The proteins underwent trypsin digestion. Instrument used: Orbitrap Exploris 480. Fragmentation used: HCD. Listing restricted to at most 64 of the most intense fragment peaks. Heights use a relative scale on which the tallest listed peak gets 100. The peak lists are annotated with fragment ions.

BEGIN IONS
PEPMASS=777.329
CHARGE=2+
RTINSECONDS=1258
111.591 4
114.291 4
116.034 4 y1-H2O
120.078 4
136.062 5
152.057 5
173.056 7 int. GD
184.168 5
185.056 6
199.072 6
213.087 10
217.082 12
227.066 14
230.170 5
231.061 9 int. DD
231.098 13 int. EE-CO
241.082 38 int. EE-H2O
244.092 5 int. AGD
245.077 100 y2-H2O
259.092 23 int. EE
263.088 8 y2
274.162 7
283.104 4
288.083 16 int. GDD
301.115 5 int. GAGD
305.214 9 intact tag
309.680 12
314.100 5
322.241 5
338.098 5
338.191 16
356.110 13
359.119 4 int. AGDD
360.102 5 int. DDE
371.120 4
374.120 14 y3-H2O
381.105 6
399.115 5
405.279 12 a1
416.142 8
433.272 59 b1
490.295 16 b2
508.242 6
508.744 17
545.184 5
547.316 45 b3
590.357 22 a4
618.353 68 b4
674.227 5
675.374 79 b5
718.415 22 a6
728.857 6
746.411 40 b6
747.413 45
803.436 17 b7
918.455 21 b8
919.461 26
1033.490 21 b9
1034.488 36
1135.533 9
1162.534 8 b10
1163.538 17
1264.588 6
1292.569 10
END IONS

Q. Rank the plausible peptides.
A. (+304.21)-QGGAGAGDDEEED [0.99]

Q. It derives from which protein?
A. Small ribosomal subunit protein uS4 (RPS9, P46781), residues 182 to 194.